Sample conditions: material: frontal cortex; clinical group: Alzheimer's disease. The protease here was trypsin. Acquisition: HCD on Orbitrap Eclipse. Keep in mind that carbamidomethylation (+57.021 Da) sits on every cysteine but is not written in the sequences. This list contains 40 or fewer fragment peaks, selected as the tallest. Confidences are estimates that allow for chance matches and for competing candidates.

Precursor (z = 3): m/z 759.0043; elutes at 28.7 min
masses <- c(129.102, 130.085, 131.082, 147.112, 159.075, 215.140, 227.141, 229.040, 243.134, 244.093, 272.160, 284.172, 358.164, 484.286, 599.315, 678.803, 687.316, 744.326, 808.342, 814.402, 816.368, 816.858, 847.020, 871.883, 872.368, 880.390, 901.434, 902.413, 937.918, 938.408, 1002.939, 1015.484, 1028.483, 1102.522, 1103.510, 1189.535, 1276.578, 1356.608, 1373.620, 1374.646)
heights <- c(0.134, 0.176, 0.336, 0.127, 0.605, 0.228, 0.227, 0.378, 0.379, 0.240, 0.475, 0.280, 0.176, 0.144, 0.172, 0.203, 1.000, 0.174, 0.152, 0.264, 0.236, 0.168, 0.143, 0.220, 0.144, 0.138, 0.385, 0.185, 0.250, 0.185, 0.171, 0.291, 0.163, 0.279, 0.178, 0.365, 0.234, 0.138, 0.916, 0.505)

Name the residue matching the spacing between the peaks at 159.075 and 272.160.
It works out to 113.085, which fits leucine or isoleucine (L/I) (residue mass 113.084).

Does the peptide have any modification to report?
No, there is none to report.

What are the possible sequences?
SALEDQGSNPSSSNSSQDSLHK (0.99)

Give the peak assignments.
{"129.10": "y1-H2O", "130.09": "y1-NH3", "131.08": "a2", "147.11": "y1", "159.08": "b2", "215.14": "internal-LE-CO", "243.13": "internal-LE", "244.09": "internal-DQ", "272.16": "b3", "284.17": "y2", "484.29": "y4", "599.32": "y5", "678.80": "y13-NH3++", "687.32": "y13++", "744.33": "y14++", "814.40": "y7", "816.37": "y16++", "871.88": "y17-NH3++", "880.39": "y17++", "901.43": "y8", "937.92": "y18++", "1015.48": "y9", "1102.52": "y10", "1189.54": "y11", "1276.58": "y12", "1356.61": "y13-NH3", "1373.62": "y13"}

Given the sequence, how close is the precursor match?
The calculated m/z comes out at 759.0072, for an error of -3.8 ppm.